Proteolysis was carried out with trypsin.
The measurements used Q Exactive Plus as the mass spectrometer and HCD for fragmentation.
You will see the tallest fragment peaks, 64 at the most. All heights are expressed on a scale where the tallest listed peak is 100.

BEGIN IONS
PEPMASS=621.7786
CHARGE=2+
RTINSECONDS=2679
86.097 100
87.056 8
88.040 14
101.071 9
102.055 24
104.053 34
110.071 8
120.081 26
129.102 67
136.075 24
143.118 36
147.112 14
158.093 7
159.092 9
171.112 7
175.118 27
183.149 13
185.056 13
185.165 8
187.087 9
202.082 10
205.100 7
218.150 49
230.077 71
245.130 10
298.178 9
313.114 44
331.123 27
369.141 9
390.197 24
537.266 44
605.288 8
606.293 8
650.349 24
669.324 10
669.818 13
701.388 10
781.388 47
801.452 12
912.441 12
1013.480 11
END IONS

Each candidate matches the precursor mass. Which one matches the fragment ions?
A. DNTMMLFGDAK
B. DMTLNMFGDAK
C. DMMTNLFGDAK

A = DNTMMLFGDAK. Matches (b and y ions) = 9 for A, 4 for B and 5 for C.

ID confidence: 0.99
Peaks accounted for: 86.097 = imm L/I | 87.056 = imm N | 88.040 = a(1) | 104.053 = imm M | 120.081 = imm F | 129.102 = y(1)-18 | 147.112 = y(1) | 202.082 = a(2) | 218.150 = y(2) | 230.077 = b(2) | 245.130 = internal ML | 313.114 = b(3)-18 | 331.123 = b(3) | 390.197 = y(4) | 537.266 = y(5) | 650.349 = y(6) | 781.388 = y(7) | 1013.480 = y(9)